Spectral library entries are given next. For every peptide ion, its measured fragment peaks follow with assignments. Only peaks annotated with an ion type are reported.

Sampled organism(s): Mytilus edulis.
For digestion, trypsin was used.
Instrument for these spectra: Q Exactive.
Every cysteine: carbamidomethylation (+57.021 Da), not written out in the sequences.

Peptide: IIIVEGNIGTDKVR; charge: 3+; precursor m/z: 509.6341
143.117	2	internal IG-CO
169.060	5	internal EG-H2O
171.111	1	internal IG
172.070	6	internal GN
175.118	16	y1
185.164	52	internal IV-CO
187.070	3	internal EG
199.180	100	a2
200.137	1	internal NI-CO
201.122	16	internal VE-CO
213.159	20	internal IV
227.174	44	b2
228.133	2	internal NI
229.117	12	internal VE
244.129	2	internal DK
257.160	1	y2-NH3
274.185	7	y2
283.103	9	internal EGN-H2O
286.138	4	internal VEG
301.112	13	internal EGN
338.188	1	y6 2+
340.257	4	b3
342.202	2	internal IVE
385.256	1	y3-NH3
386.201	4	internal NIGT
394.733	4	y7 2+
400.180	7	internal VEGN
402.280	26	y3
414.195	4	internal EGNI
471.751	2	y9-NH3 2+
480.265	14	y9 2+
500.279	2	y4-NH3
517.310	6	y4
535.780	9	y10-H2O 2+
544.787	18	y10 2+
585.806	2	y11-NH3 2+
594.320	14	y11 2+
618.356	12	y5
642.349	1	y12-NH3 2+
650.863	6	y12 2+
657.363	6	y6-H2O
675.375	95	y6
771.430	1	y7-NH3
788.459	23	y7
885.473	2	y8-NH3
902.502	10	y8
942.499	11	y9-NH3
959.523	41	y9
1070.554	11	y10-H2O
1071.543	13	y10-NH3
1088.564	53	y10
1187.634	11	y11
Match probability: 99%

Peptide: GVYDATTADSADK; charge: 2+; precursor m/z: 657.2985
129.102	100	a2
130.086	8	y1-NH3
136.075	100	immonium Y
147.113	22	y1
157.097	8	b2
251.102	8	internal YD-CO
262.139	8	y2
279.096	19	internal YD
420.207	9	y4
535.235	7	y5
606.272	6	y6
707.315	24	y7
808.373	30	y8
879.402	24	y9
994.429	20	y10
Match probability: 99%

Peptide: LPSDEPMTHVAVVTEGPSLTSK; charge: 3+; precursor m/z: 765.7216
183.148	20	a2
185.091	12	internal PS
201.122	8	internal VT
211.143	17	b2
234.144	13	y2
300.118	21	internal PSD
330.147	19	internal PMT
335.190	28	y3
413.198	11	b4
429.159	29	internal PSDE
448.276	9	y4
467.204	8	internal PMTH
495.718	13	b9-H2O 2+
504.724	40	b9 2+
524.229	9	b5-H2O
542.245	12	b5
554.256	24	b10 2+
566.273	14	internal PMTHV
589.776	40	b11 2+
632.364	32	y6
637.310	14	internal PMTHVA
639.312	18	b12 2+
671.364	10	y7-H2O
689.380	100	y7
770.330	9	b7
800.416	9	y8-H2O
818.420	38	y8
853.374	18	b8-H2O
871.378	18	b8
901.454	10	y9-H2O
919.470	97	y9
1000.520	10	y10-H2O
1008.443	11	b9
1018.537	62	y10
1043.011	25	y20 2+
1117.607	38	y11
1170.628	8	y12-H2O
1188.643	82	y12
1269.695	10	y13-H2O
1287.706	25	y13
1424.761	15	y14
Match probability: 99%

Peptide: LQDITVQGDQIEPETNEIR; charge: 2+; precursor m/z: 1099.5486
175.119	3	y1
201.124	3	internal TV
242.149	15	b2
244.091	15	internal QD
288.202	7	y2
329.178	4	a3
340.148	6	b3-NH3
357.176	44	b3
442.267	4	internal ITVQ
632.334	15	y5
858.427	100	y7
987.471	38	y8
1211.585	15	y10-NH3
1228.617	27	y10
1343.644	8	y11
1400.658	62	y12
1510.715	7	y13-H2O
1511.689	20	y13-NH3
1528.712	41	y13
1627.789	20	y14
1728.830	34	y15
Match probability: 99%